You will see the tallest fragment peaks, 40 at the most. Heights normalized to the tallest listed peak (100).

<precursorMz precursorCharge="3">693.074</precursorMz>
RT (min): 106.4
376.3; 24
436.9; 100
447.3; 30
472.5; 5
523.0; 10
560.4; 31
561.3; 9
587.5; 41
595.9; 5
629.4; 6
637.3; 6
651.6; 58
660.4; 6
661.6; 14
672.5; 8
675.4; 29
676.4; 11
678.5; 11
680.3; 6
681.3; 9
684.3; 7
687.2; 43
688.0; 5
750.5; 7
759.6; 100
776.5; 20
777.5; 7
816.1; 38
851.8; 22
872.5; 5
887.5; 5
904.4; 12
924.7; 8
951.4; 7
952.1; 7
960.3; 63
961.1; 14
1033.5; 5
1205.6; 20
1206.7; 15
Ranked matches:
* [TMT6plex]-AK[TMT6plex]VDATEQTDLAK[TMT6plex], very high, 99%
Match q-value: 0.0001 | Protein: Protein disulfide-isomerase A4 (Pdia4, P38659) | Location: 231-243
Assignments: 759.6 b10 2+, 436.9 b4 2+, 651.6 b8 2+, 687.2 precursor-H2O 3+, 587.5 b7 2+, 816.1 b11 2+, 560.4 y3, 447.3 y2, 675.4 y4, 376.3 y1, 851.8 b12 2+, 776.5 y5, 1205.6 y9, 1206.7 y9 isotope, 904.4 y6, 676.4 y4 isotope, 523.0 b6 2+, 561.3 y3 isotope, 777.5 y5 isotope, 750.5 b10-H2O 2+, 472.5 b5 2+, 887.5 y6-NH3, 1033.5 y7, 872.5 b4

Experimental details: Species sampled: Rattus norvegicus. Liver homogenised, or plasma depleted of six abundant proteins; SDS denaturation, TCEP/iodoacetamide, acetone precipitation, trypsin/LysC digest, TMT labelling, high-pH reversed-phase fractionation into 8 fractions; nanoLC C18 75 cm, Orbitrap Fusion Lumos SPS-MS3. Conditions of this sample: strain: Han Wistar (RjHan:WI); time: 12 weeks on diet; diet: CDAA and CSAA animals mixed in one TMT plex. Proteolysis: trypsin. These are CID spectra acquired on Orbitrap Fusion Lumos. Fragments were measured at unit resolution, so match them within 0.5 m/z.